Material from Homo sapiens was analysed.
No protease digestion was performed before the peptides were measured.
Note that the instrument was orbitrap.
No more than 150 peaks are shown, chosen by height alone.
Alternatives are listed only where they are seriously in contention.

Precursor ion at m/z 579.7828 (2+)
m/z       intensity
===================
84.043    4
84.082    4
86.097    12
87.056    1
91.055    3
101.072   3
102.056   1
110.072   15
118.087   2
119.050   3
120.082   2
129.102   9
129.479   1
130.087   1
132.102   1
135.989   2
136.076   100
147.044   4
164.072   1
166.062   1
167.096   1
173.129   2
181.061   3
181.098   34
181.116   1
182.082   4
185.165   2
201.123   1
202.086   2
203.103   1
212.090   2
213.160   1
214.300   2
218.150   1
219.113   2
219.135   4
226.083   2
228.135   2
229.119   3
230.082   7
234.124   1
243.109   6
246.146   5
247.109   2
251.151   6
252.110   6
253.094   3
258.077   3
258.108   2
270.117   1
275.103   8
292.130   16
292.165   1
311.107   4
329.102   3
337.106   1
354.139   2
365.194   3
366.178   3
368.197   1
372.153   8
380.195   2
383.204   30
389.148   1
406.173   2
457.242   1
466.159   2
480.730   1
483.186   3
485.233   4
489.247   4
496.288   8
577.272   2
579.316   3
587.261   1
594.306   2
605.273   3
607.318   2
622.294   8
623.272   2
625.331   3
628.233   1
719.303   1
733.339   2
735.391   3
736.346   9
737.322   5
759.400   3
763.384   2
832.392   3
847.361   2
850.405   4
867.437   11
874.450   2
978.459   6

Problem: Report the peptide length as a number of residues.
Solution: 9 residues in total.

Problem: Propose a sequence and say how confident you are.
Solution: YQNQEIHNL
P(correct): 0.99

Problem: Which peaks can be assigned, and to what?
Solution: 132.102 (y1), 246.146 (y2), 383.204 (y3), 496.288 (y4), 625.331 (y5), 867.437 (y7), 292.130 (b2), 406.173 (b3), 228.135 (y2-H2O), 229.119 (y2-NH3), 365.194 (y3-H2O), 366.178 (y3-NH3), 607.318 (y5-H2O), 368.197 (y6-H2O(2+)), 850.405 (y7-NH3), 978.459 (y8-NH3), 489.247 (y8-H2O(2+)), 275.103 (b2-NH3), 389.148 (b3-NH3), 243.109 (QN internal), 251.151 (IH internal), 252.110 (HN internal), 258.108 (QE internal), 354.139 (NQE-H2O internal), 372.153 (NQE internal), 380.195 (EIH internal), 485.233 (NQEI internal), 84.043 (imm E-H2O), 86.097 (imm L/I), 87.056 (imm N), 101.072 (imm Q), 102.056 (imm E), 110.072 (imm H), 136.076 (imm Y)

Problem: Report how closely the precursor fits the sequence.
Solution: The deviation from the calculated m/z of 579.7805 is +3.9 ppm.

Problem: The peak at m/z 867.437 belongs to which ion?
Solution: m/z 867.437, ion y7, the last 7 residues (NQEIHNL), charge 1+.